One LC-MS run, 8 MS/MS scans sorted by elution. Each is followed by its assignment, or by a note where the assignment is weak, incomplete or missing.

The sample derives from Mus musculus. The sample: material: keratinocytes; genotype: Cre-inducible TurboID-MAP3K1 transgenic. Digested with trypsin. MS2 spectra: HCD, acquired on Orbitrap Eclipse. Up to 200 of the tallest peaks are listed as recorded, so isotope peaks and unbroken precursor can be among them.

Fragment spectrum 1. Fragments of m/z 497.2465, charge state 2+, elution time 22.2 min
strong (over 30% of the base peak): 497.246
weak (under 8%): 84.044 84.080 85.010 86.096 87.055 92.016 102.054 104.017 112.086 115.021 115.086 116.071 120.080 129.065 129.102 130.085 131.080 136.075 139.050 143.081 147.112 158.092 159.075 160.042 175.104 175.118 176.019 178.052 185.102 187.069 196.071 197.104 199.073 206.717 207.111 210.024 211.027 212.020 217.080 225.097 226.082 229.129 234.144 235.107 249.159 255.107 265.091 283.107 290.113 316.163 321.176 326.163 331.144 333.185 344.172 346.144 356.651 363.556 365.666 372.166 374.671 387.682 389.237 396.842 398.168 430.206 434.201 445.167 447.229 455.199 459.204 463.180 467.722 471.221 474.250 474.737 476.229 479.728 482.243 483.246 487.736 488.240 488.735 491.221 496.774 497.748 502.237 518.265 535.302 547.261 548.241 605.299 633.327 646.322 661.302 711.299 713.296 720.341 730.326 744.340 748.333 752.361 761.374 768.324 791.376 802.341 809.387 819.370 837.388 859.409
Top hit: [Formyl]-RGFSANSAR
P(correct): 90%
Fragment annotation:
y1	175.118
y3	333.185
y4	447.229
y5	518.265
y6	605.299
y7	752.361
y8	809.387
b1	185.102
b5	547.261
b6	661.302
b7	748.333
b7(2+)	374.671
b8	819.370
y1-NH3	158.092
y2-NH3	229.129
y3-NH3	316.163
y4-NH3	430.206
y8-H2O	791.376
b2-NH3	225.097
b3-NH3	372.166
b7-H2O	730.326
b7-H2O(2+)	365.666
b8-NH3	802.341
a7	720.341
prec-H2O(2+)	488.240
prec-NH3(2+)	488.735
prec(2+)	497.246
SA-CO internal	131.080
SA internal	159.075
FS-CO internal	207.111
FS internal	235.107
Imm-N	87.055
Imm-R-NH3	112.086
Imm-F	120.080
prec(2+)+i	497.748

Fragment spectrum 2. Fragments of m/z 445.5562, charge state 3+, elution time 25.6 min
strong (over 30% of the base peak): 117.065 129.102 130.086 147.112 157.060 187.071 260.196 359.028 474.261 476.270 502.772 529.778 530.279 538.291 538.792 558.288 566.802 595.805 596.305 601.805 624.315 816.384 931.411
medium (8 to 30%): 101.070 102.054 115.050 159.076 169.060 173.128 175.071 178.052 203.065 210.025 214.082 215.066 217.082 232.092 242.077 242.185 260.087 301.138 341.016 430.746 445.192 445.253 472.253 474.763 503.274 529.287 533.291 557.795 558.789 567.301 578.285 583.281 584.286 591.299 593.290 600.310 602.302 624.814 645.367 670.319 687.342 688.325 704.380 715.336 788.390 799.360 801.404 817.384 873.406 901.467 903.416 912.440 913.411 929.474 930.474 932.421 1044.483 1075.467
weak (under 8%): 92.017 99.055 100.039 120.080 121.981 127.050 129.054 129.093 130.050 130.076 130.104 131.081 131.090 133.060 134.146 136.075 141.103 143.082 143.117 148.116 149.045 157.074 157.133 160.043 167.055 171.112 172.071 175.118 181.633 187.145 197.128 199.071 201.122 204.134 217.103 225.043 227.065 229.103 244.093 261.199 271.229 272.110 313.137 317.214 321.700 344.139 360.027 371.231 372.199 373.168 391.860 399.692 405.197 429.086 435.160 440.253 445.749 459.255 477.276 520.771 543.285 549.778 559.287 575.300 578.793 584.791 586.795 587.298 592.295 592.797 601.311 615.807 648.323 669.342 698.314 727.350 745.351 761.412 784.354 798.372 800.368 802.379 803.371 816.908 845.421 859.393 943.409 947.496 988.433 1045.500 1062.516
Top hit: [Carbamidomethyl]-SDQSRLDSELK
P(correct): 45%
Also possible: SD[Carbamidomethyl]QSRLDSELK - 25%; something else - 30%
Localization is not certain.
Fragment annotation under the best match:
y1	147.112
y2	260.196
y4	476.270
y5	591.299
y6	704.380
y7(2+)	430.746
y8(2+)	474.261
y9(2+)	538.291
y10(2+)	595.805
b2	260.087
b7	859.393
b9	1075.467
y1-H2O	129.102
y1-NH3	130.086
y2-H2O	242.185
y3-H2O	371.231
y9-H2O(2+)	529.287
y9-NH3(2+)	529.778
y10-H2O(2+)	586.795
y10-NH3(2+)	587.298
b2-H2O	242.077
a1	117.065
a2	232.092
DS-CO internal	175.071
SE-H2O internal	199.071
DS internal	203.065
SE internal	217.082
DQ internal	244.093
QSR internal	372.199
LDSE internal	445.192
SRLD internal	472.253
Imm-Q	101.070
Imm-E	102.054
y1-NH3+i	131.090
y1+i	148.116
y2+i	261.199
y8(2+)+i	474.763
y4+i	477.276
y9-NH3(2+)+i	530.279
y9(2+)+i	538.792
y10(2+)+i	596.305

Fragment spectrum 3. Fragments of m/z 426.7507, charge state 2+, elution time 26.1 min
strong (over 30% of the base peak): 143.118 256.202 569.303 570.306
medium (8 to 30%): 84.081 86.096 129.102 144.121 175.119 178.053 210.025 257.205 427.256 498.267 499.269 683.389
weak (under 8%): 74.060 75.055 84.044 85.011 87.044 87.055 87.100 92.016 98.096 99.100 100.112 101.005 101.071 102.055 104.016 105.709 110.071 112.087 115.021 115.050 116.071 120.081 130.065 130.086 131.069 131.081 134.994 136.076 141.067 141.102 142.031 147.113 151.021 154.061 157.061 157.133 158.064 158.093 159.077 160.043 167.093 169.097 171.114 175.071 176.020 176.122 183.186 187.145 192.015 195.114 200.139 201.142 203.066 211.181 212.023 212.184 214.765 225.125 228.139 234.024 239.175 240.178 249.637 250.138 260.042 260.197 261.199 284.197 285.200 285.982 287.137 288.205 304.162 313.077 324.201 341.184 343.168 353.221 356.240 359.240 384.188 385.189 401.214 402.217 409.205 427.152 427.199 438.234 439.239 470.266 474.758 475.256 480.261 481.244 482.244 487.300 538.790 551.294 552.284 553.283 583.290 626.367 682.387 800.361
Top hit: VALEH[Carbamidomethyl]VK
P(correct): 15%
Also possible: VALE[Carbamidomethyl]HVK - 10%; something else - 75%
Localization is not certain.
Fragment annotation under the best match:
y1	147.113
y4	569.303
y5	682.387
b2	171.114
b3	284.197
b5(2+)	304.162
y1-H2O	129.102
y1-NH3	130.086
y4-H2O	551.294
a2	143.118
a3	256.202
Imm-E-H2O	84.044
Imm-K-NH3	84.081
Imm-L/I	86.096
Imm-E	102.055
Imm-H	110.071
Imm-L/I+i	87.100
a2+i	144.121

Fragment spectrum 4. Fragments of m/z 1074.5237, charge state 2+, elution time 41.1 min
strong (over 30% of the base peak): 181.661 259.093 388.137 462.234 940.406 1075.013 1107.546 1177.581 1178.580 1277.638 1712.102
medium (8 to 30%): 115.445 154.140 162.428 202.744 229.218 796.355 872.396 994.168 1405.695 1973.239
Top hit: [Formyl]-TEELNKEVASNSELVQSSR
P(correct): 25%
Also possible: T[Formyl]EELNKEVASNSELVQSSR - 10%; something else - 65%
Localization is not certain.
Fragment annotation under the best match:
y11	1177.581
y13	1405.695
b2	259.093
b3	388.137
b7	872.396
y11+i	1178.580

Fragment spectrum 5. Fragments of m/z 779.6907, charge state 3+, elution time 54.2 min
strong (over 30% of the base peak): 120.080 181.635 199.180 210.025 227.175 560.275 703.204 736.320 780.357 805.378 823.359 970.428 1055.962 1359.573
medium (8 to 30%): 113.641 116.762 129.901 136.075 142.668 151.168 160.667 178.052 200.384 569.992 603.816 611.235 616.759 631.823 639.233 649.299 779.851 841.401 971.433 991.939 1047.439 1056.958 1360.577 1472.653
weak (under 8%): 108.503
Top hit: LLEGEDAHLSSSQFSSGS[Formyl]QSSR
P(correct): 10%
Also possible: LLEGEDAHLSSSQFSSGSQS[Formyl]SR - 10%; LLEGEDAHLSSSQFSSGSQSS[Formyl]R - 10%; something else - 70%
Localization is not certain.
Fragment annotation under the best match:
y6	649.299
y7	736.320
y8	823.359
y9	970.428
y13	1359.573
y14	1472.653
y15(2+)	805.378
y20(2+)	1055.962
b2	227.175
y20-NH3(2+)	1047.439
a2	199.180
Imm-F	120.080
y9+i	971.433
y13+i	1360.577

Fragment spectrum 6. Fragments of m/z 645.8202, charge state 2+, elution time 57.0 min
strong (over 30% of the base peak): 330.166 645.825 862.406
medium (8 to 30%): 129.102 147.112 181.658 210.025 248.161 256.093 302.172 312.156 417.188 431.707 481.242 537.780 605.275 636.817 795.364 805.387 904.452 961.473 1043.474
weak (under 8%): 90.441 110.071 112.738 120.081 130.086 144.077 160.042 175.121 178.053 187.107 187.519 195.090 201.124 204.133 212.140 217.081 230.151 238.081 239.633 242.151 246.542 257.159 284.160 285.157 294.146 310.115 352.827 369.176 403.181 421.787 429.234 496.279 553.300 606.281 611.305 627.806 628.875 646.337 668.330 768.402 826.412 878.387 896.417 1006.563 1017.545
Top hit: unassigned

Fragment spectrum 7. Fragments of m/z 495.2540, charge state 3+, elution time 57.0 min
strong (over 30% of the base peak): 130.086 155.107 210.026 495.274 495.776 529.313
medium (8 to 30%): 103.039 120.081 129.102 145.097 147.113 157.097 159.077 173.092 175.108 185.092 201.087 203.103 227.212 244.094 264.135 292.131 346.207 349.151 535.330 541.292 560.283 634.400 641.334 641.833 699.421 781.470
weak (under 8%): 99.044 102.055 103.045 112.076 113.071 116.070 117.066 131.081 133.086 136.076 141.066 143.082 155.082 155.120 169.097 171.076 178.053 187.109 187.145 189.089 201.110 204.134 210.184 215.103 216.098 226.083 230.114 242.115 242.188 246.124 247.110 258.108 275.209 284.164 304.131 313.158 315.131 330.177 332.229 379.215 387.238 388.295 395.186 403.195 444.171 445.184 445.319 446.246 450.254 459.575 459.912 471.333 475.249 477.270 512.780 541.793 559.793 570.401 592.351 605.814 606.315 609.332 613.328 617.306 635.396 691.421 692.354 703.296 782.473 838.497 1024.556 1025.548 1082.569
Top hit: TTAE[Carbamidomethyl]NEFVM[Oxidation]LKK
P(correct): 60%
Also possible: TTAENE[Carbamidomethyl]FVM[Oxidation]LKK - 10%; something else - 30%
Localization is not certain.
Fragment annotation under the best match:
y1	147.113
y2	275.209
y3	388.295
y4	535.330
y5	634.400
y6	781.470
y8	1024.556
y8(2+)	512.780
y9(2+)	605.814
y10(2+)	641.334
b2	203.103
b6	703.296
y1-H2O	129.102
y1-NH3	130.086
y4-CH4SO	471.333
y5-CH4SO	570.401
y10-CH4SO(2+)	609.332
b2-H2O	185.092
a2	175.108
Imm-E	102.055
Imm-F	120.081
y9(2+)+i	606.315
y10(2+)+i	641.833
y6+i	782.473

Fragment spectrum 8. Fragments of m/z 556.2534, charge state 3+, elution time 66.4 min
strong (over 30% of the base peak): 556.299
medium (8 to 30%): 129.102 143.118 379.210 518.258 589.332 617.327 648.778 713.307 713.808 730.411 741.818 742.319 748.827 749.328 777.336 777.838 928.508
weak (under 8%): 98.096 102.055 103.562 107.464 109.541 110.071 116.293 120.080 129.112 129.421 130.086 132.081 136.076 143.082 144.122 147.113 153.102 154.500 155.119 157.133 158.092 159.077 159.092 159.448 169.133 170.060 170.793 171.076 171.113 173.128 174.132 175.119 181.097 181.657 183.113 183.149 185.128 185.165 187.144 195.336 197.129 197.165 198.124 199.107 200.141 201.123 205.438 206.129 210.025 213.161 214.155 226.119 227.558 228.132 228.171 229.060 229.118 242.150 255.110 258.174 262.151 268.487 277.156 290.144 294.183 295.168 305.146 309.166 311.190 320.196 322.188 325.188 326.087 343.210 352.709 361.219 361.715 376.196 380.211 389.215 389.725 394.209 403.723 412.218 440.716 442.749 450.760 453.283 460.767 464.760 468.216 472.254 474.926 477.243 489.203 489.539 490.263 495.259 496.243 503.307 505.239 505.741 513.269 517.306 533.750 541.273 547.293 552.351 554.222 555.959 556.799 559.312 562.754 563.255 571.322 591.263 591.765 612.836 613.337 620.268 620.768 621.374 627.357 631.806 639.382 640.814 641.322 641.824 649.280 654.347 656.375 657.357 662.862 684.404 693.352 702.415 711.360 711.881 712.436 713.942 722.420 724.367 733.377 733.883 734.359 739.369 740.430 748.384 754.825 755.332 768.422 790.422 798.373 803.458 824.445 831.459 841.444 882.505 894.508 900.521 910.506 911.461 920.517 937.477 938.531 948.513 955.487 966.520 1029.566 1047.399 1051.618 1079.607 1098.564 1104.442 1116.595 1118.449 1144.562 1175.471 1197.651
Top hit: [Carbamidomethyl]-IAWDDEETRDGFR
P(correct): 20%
Also possible: IAWDD[Carbamidomethyl]EETRDGFR - 15%; IAWDDEE[Carbamidomethyl]TRDGFR - 15%; IAWDDE[Carbamidomethyl]ETRDGFR - 15%; something else - 35%
Localization is not certain.
Fragment annotation under the best match:
y1	175.119
y2	322.188
y3	379.210
y6(2+)	376.196
y7(2+)	440.716
y8(2+)	505.239
y9(2+)	562.754
y10(2+)	620.268
y11(2+)	713.307
y12(2+)	748.827
b1	171.113
b2	242.150
y1-NH3	158.092
y6-H2O	733.377
y6-NH3	734.359
a1	143.118
a2	214.155
Imm-E	102.055
Imm-F	120.080
Imm-R	129.112
Imm-W	159.092
a1+i	144.122
y3+i	380.211
y8(2+)+i	505.741
y9(2+)+i	563.255
y10(2+)+i	620.768
y11(2+)+i	713.808
y12(2+)+i	749.328